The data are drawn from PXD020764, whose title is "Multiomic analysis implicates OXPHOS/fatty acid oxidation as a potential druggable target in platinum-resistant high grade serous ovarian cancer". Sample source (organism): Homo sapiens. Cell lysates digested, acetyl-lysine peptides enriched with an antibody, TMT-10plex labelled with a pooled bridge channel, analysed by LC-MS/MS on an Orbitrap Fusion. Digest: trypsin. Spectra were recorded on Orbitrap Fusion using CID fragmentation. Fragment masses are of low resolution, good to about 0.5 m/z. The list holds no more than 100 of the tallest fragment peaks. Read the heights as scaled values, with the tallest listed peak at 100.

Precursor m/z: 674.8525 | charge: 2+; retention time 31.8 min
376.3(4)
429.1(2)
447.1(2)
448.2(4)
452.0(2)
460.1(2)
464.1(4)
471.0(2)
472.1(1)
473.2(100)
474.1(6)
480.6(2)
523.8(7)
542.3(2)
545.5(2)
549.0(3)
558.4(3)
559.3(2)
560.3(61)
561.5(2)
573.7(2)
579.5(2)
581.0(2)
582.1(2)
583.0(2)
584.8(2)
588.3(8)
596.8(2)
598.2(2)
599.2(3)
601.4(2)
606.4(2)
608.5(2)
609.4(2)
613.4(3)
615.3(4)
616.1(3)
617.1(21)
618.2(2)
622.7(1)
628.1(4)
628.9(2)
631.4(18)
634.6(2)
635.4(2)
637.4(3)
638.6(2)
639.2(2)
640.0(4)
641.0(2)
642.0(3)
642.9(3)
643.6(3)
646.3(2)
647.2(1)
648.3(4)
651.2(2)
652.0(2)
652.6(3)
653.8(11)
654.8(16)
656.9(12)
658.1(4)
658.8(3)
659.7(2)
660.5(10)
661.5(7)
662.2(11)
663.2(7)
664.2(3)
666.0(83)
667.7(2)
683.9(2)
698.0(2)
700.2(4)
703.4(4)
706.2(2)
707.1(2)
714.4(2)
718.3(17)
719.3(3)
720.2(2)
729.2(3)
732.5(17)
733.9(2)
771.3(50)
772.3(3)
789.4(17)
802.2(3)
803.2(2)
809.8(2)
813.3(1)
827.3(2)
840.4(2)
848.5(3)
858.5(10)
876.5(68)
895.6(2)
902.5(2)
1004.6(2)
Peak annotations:
- 473.2: y2+
- 666.0: parent-H2O++
- 876.5: b8+
- 560.3: y3+
- 771.3: b7-H2O+
- 617.1: b5+
- 631.4: y4+
- 732.5: y5+
- 789.4: b7+
- 718.3: b6+
- 858.5: b8-H2O+
- 474.1: y2+ 13C
- 376.3: y1+
- 613.4: y4-H2O+
- 719.3: b6+ 13C
- 599.2: b5-H2O+
- 561.5: y3+ 13C
- 542.3: y3-H2O+
- 618.2: b5+ 13C
Likeliest peptide: (+42.01)-MESGK(+42.01)TASPK(+229.16)
ID confidence: firm, 99%
Elemental formula: C54[13C]4H98N13[15N]O20S | Theoretical neutral mass: 1347.6907 Da | Intensity explained: 66% | Backbone bonds with an ion: 5 of 9 | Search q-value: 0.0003 | From protein: Transcription initiation factor TFIID subunit 9 (TAF9, Q16594) | Location: 1-10 | Organism: Homo sapiens | Precursor neutral mass: 1347.690 Da